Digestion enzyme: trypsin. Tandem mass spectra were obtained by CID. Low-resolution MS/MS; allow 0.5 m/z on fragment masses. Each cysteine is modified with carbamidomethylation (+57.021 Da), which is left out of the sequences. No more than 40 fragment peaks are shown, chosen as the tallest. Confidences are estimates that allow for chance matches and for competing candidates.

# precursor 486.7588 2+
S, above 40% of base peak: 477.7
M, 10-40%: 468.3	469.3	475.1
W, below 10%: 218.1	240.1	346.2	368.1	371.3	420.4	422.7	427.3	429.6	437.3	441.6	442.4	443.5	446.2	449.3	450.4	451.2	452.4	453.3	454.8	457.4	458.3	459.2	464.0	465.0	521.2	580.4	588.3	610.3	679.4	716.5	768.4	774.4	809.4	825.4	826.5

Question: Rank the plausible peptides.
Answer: QQQLEQAK
Match confidence: 99%

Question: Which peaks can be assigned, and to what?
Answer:
218.1: y2
346.2: y3
475.1: y4
588.3: y5
716.5: y6
422.7: y7 2+
458.3: y4-NH3
240.1: b2-NH3
368.1: b3-NH3
610.3: b5-NH3
477.7: parent-H2O 2+

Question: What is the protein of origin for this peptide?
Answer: HTH-type transcriptional regulator (NWMN_2511, A0A0H3KAS2), residues 8 to 15.